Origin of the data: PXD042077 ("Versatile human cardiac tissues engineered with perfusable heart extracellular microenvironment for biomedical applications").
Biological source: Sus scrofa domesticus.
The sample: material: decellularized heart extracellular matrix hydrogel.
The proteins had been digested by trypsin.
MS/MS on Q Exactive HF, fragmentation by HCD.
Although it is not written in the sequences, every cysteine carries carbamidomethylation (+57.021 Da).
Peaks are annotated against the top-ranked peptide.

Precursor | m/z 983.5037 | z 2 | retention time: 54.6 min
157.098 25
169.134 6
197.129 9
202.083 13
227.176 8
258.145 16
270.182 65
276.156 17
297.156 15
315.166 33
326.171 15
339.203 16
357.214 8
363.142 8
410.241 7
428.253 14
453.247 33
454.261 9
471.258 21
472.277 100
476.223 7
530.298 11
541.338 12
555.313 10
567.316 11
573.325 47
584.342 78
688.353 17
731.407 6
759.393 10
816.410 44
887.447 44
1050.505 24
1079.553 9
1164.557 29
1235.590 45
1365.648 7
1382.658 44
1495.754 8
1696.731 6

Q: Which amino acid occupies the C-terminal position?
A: Lysine [K].

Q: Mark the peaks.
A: 157.098 = b1, 169.134 = internal PV-CO, 197.129 = internal PV, 202.083 = internal SN, 258.145 = y2-H2O, 270.182 = b2, 276.156 = y2, 297.156 = internal LSN-H2O, 315.166 = internal LSN, 326.171 = internal PVE, 339.203 = b3-H2O, 357.214 = b3, 428.253 = internal LSNL, 453.247 = b4-H2O, 471.258 = b4, 472.277 = y4, 555.313 = y5-H2O, 567.316 = b5-NH3, 573.325 = y5, 584.342 = b5, 688.353 = y6, 731.407 = b6, 759.393 = y7, 816.410 = y8, 887.447 = y9, 1050.505 = y10, 1079.553 = b9, 1164.557 = y11, 1235.590 = y12, 1382.658 = y13, 1495.754 = y14

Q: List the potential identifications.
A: [+43.0058]-LLSNLFANYAGADTPVEK, fairly high, 85%; else none of these, very low, 15%

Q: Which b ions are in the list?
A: b1, b2, b3, b4, b5, b6 and b9.